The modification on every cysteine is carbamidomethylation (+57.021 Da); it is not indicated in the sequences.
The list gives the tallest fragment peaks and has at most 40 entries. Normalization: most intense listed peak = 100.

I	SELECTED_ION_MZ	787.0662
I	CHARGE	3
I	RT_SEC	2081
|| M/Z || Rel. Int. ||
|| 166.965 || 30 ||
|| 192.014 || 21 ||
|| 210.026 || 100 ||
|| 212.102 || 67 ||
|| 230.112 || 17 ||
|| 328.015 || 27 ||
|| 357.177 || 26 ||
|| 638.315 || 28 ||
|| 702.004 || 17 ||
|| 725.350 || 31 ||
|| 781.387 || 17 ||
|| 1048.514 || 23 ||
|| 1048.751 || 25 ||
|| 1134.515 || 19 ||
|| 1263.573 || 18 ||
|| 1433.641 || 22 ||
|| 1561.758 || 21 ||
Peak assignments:
ion	m/z
y6	638.315
y7	725.350
y10	1134.515
y11	1263.573
y13	1433.641
y14	1561.758
y14++	781.387
b3	230.112
b3-H2O	212.102
NEL internal	357.177
Potential peptides:
1) GTAVNELIKGIEFDFSGAAYEK (prob. 90%)
Mods: none
Formula: C107H163N25O35
Precursor error: +1.0 ppm
Explained intensity: 52%
Cleavages seen: 7 of 21
Stretches of unproven order: G1-A3, V4-I8, G10-I11, F13-F15, G17-K22

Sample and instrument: Enzymatic digestion was performed using trypsin. MS2 spectra: HCD, acquired on Q Exactive HF.